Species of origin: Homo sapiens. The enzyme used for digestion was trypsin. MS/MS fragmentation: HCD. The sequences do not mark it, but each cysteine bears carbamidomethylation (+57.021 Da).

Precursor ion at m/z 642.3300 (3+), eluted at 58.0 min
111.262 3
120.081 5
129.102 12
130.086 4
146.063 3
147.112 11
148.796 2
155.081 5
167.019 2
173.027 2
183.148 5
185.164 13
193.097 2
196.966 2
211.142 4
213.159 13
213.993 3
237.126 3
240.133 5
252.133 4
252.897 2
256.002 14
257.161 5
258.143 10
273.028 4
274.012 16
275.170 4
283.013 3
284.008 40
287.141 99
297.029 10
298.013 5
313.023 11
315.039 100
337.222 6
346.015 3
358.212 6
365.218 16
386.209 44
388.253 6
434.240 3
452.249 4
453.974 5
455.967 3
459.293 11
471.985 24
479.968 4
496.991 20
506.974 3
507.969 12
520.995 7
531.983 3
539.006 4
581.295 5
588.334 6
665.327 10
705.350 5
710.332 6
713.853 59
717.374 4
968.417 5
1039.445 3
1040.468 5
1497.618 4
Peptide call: (ac)-MLVIPPGLSEEEEALQK - highly likely
Modified residues: acetylation on the N-terminus; Calculated mass: 1923.9863 Da; Precursor mass error: -9.4 ppm; Explained intensity: 45%; Organism: Homo sapiens; Stretches of unproven order: M1-L2, P6-E11
Assigned peaks:
- y1-18, 129.102
- y1-17, 130.086
- a1, 146.063
- y1, 147.112
- int(PPG), 252.133
- y2-18, 257.161
- y2-17, 258.143
- y2, 275.170
- b2, 287.141
- a3, 358.212
- int(IPPG), 365.218
- b3, 386.209
- y3, 388.253
- int(PPGLS), 452.249
- y4, 459.293
- int(PPGLSE), 581.295
- y5, 588.334
- y12^2+, 665.327
- y13^2+, 713.853
- y6, 717.374